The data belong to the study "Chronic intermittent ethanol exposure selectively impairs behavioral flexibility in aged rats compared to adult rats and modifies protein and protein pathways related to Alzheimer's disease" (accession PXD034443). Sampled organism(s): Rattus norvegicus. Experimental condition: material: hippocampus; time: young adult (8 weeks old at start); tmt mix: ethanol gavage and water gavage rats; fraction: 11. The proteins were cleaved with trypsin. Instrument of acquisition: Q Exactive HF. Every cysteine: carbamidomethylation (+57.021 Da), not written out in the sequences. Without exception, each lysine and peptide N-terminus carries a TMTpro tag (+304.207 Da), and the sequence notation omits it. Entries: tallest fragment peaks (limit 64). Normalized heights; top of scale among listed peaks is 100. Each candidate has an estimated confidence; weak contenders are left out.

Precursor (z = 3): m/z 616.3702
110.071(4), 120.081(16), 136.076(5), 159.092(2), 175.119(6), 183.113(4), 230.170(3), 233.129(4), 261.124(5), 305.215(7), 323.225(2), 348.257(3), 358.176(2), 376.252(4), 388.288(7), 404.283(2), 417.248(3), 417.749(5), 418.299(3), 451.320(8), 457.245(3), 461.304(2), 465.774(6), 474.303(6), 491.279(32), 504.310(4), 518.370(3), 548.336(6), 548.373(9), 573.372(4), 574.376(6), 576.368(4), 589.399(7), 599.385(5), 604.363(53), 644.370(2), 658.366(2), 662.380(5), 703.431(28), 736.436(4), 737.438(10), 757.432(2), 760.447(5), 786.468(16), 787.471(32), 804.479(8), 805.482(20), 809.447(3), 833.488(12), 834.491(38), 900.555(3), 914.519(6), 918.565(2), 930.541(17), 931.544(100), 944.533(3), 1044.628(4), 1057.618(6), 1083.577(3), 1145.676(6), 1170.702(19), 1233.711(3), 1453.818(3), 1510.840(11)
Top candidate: ADLVTLPPYVTVVR
How sure: 99%
Could also be: none
PTMs: only the fixed ones | Molecular formula: C80[13C]7H144N18[15N]2O23 | Calculated mass: 1846.0889 Da | Precursor error: -0.1 ppm | Share of listed intensity explained: 36% | Protein: Leucine rich repeat containing 47 (Lrrc47, F1LT49) | Neutral mass: 1846.089 Da | Residues the ladder does not order: T11-V13
Explained peaks: 136.076 is immonium Y | 175.119 is y_1 | 305.215 is cleaved tag | 348.257 is a_1 | 358.176 is PPY internal | 376.252 is b_1 | 417.248 is y_7++ | 457.245 is PPYV internal | 465.774 is y_8++ | 474.303 is y_4 | 491.279 is b_2 | 573.372 is y_5 | 576.368 is a_3 | 604.363 is b_3 | 703.431 is b_4 | 736.436 is y_6 | 786.468 is b_5-H2O | 804.479 is b_5 | 833.488 is y_7 | 930.541 is y_8